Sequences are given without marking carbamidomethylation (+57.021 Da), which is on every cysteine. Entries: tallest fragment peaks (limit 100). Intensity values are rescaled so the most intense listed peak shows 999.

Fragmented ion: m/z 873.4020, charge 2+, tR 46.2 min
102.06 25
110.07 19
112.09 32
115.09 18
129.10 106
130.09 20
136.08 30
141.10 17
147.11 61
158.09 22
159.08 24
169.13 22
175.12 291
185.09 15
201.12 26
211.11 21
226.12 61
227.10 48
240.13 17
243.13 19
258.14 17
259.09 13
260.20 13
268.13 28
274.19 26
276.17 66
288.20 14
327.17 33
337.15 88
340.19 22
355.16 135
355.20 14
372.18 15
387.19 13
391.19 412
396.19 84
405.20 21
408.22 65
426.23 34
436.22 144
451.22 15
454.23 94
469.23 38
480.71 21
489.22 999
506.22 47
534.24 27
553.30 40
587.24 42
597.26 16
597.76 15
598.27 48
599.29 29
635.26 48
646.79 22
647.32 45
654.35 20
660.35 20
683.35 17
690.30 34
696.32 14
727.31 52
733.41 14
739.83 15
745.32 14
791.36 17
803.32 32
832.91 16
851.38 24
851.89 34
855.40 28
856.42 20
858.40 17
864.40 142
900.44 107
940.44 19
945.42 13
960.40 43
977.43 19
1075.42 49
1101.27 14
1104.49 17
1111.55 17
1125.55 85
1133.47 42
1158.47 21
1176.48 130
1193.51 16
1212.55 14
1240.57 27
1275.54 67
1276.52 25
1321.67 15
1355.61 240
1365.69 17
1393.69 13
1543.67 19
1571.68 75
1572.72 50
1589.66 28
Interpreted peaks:
175.12 y1 +R
391.19 y3 +SE
506.22 y4 +D
635.26 y5 +E
791.36 y6 +R
977.43 y8 +GE
489.22 y8++
1193.51 y10 +TD
646.79 y11++ +V
696.32 y12++ +V
739.83 y13++ +S
211.11 b2 +LN[-17.0265]
268.13 b3 +G
355.16 b4 +S
454.23 b5 +V
553.30 b6 +V
654.35 b7 +T
1111.55 b11
1240.57 b12 +E
1355.61 b13 +D
1571.68 b15 +SE
158.09 y1-NH3
960.40 y8-NH3
480.71 y8-NH3++
1075.42 y9-NH3
1176.48 y10-NH3
1275.54 y11-NH3
337.15 b4-H2O
436.22 b5-H2O
240.13 a3
327.17 a4
426.23 a5
864.40 precursor-H2O++
201.12 VT internal
102.06 imm. E
112.09 imm. R-NH3
Plausible peptides:
1) LN[-17.0265]GSVVTDGEREDSER - 0.70
Observed mass: 1744.789 Da

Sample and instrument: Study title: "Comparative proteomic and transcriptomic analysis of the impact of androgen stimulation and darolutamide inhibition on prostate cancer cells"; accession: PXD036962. The sample was taken from Homo sapiens. The sample: strain: VCaP; material: prostate cancer cell line. Digestion was done with trypsin. MS2 spectra: HCD, acquired on Q Exactive Plus.